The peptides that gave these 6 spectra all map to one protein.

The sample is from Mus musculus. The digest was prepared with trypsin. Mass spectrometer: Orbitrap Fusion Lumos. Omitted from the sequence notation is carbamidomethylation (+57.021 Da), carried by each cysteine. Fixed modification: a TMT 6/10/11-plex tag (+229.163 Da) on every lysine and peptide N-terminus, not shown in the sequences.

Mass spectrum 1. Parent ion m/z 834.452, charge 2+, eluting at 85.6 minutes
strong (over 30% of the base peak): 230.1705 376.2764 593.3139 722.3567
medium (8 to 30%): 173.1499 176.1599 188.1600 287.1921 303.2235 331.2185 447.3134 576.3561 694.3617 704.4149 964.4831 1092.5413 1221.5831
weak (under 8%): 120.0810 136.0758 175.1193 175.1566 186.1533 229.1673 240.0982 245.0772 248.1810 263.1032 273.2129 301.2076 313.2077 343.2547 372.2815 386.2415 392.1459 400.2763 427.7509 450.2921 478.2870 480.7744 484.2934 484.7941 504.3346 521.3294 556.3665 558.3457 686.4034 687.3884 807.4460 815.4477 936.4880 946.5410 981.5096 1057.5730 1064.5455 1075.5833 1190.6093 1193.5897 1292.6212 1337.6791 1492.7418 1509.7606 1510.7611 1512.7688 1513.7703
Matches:
1) TFDELEQEAK	confident
Peak identities: 230.1705: cleaved tag, 593.3139: b3, 722.3567: b4, 376.2764: y1, 447.3134: y2, 331.2185: b1, 964.4831: b6, 694.3617: a4, 303.2235: a1, 704.4149: y4, 576.3561: y3, 1092.5413: b7, 1221.5831: b8, 478.2870: b2, 1075.5833: y7, 946.5410: y6, 450.2921: a2, 936.4880: a6, 687.3884: y4-NH3, 392.1459: int FDE, 1292.6212: b9, 263.1032: int FD, 815.4477: y5-H2O, 1190.6093: y8, 1337.6791: y9, 245.0772: int DE, 558.3457: y3-H2O, 1193.5897: a8, 1064.5455: a7, 1057.5730: y7-H2O, 686.4034: y4-H2O, 120.0810: immonium F

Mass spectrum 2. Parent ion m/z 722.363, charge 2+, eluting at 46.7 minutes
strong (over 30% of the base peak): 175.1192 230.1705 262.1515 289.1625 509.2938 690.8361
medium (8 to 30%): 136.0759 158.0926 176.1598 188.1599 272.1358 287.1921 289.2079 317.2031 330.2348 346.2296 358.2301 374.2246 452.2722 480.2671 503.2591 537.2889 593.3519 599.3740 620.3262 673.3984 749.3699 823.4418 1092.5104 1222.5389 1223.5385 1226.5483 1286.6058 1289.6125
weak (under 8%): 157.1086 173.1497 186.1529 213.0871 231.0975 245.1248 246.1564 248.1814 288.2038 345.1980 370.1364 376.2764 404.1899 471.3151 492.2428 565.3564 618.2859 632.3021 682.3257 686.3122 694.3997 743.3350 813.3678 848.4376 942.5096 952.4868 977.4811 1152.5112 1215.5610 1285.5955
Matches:
1) SYIETETESR	confident
Peak identities: 230.1705: cleaved tag, 175.1192: y1, 262.1515: y2, 158.0926: y1-NH3, 480.2671: b2, 317.2031: b1, 593.3519: b3, 136.0759: immonium Y, 289.2079: a1, 823.4418: b5, 452.2722: a2, 245.1248: y2-NH3, 492.2428: y4, 952.4868: b6, 157.1086: y1-H2O, 565.3564: a3

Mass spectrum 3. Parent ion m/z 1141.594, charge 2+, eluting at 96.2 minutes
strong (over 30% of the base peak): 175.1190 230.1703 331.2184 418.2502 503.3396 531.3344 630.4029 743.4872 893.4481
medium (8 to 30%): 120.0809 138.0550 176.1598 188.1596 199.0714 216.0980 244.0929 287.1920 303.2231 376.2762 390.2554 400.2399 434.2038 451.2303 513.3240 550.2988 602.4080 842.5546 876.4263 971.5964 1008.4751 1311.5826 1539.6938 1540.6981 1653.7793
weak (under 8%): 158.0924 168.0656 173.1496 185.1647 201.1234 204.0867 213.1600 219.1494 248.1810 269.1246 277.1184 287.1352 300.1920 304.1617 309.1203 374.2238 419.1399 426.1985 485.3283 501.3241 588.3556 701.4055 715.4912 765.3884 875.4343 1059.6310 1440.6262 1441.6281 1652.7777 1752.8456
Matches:
1) TSLVIVESTDDQSQVFER	confident
Peak identities: 531.3344: b3, 630.4029: b4, 418.2502: b2, 230.1703: cleaved tag, 893.4481: y7, 743.4872: b5, 175.1190: y1, 331.2184: b1, 503.3396: a3, 1008.4751: y8, 602.4080: a4, 390.2554: a2, 303.2231: a1, 842.5546: b6, 513.3240: b3-H2O, 400.2399: b2-H2O, 1653.7793: y14 M+1, 451.2303: y3, 1540.6981: y13 M+1, 216.0980: int QS, 120.0809: immonium F, 1311.5826: y11, 434.2038: y3-NH3, 876.4263: y15²⁺, 971.5964: b7, 1539.6938: y13, 550.2988: y4, 244.0929: int DQ, 277.1184: int FE, 1652.7777: y14, 158.0924: y1-NH3, 201.1234: int SL, 1441.6281: y12 M+1, 765.3884: y6, 185.1647: int LV-CO, 715.4912: a5, 875.4343: y7-H2O, 1440.6262: y12, 419.1399: int STDD, 300.1920: int SLV, 287.1352: y2-NH3, 304.1617: y2, 213.1600: int LV

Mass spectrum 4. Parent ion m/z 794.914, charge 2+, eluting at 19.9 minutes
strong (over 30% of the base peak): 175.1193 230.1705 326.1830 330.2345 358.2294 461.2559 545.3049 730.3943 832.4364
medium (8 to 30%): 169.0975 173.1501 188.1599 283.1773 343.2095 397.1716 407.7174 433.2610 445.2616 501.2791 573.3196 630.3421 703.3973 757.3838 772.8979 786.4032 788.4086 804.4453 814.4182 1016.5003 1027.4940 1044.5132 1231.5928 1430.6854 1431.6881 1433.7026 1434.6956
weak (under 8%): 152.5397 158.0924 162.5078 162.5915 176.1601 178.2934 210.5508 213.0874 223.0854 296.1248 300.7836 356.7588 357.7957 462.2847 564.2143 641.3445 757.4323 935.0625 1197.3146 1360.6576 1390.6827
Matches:
1) QSQGTTPDTTPAR	confident
Peak identities: 545.3049: y5, 230.1705: cleaved tag, 326.1830: y3-NH3, 175.1193: y1, 358.2294: b1, 330.2345: a1, 832.4364: b6, 757.3838: y7, 343.2095: y3, 1044.5132: b8, 1231.5928: y12, 169.0975: int PA, 445.2616: b2, 630.3421: b4, 804.4453: a6, 573.3196: b3, 786.4032: precursor-NH3²⁺, 1016.5003: y10, 1027.4940: b8-NH3, 213.0874: int PD, 158.0924: y1-NH3

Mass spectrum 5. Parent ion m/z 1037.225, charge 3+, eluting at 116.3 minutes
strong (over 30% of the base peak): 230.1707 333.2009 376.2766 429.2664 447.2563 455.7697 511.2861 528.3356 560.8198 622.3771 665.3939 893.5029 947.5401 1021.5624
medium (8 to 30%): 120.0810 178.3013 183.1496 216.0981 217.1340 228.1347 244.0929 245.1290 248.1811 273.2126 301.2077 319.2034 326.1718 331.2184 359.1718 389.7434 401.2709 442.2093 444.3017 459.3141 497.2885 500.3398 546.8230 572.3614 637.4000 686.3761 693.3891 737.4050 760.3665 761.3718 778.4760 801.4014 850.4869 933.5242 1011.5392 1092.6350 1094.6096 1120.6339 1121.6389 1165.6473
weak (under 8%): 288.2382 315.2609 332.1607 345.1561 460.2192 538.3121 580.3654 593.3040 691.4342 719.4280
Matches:
1) AQVHLDQVITSPFNTAFPLDYM(ox)K	confident
Peak identities: 511.2861: b7²⁺, 447.2563: b6²⁺, 528.3356: b3, 333.2009: b4²⁺, 665.3939: b4, 230.1707: cleaved tag, 947.5401: y6-CH4SO, 429.2664: b2, 622.3771: y3-CH4SO, 560.8198: b8²⁺, 893.5029: b6, 376.2766: y1, 1021.5624: b7, 217.1340: int PF-CO, 459.3141: y2-CH4SO, 245.1290: int PF, 737.4050: y4-CH4SO, 389.7434: b5²⁺, 778.4760: b5, 500.3398: a3, 326.1718: int PLD, 637.4000: a4, 359.1718: int PFN, 301.2077: b1, 120.0810: immonium F, 1094.6096: y7-CH4SO, 273.2126: a1, 401.2709: a2, 244.0929: int DQ, 1120.6339: b8, 1165.6473: y8-CH4SO, 686.3761: y3, 1092.6350: a8, 1011.5392: y6, 216.0981: int NT, 850.4869: y5-CH4SO, 228.1347: int QV, 801.4014: y4, 332.1607: int SPF, 460.2192: int PFNT

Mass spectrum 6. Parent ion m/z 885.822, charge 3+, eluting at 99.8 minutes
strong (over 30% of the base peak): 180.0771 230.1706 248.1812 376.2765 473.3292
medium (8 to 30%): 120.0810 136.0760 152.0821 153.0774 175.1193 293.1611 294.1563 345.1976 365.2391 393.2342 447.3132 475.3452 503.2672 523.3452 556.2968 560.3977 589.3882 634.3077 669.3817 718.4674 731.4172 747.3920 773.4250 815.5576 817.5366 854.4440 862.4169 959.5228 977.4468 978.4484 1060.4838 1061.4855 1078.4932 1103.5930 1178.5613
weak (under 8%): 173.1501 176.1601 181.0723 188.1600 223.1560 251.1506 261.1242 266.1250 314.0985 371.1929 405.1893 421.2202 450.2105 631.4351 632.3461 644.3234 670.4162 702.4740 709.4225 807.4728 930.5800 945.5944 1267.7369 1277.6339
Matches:
1) DSAMIDDTVVIPSHQVSALAK	confident
Peak identities: 230.1706: cleaved tag, 376.2765: y1, 634.3077: b4, 345.1976: b1, 747.3920: b5, 718.4674: y5, 447.3132: y2, 978.4484: b7 M+1, 977.4468: b7, 817.5366: y6, 503.2672: b3, 862.4169: b6, 1061.4855: b8-H2O M+1, 1060.4838: b8-H2O, 1078.4932: b8, 560.3977: y3, 450.2105: int PSHQ, 631.4351: y4, 945.5944: y7

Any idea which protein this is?
Ankyrin-2 (Ank2, Q8C8R3).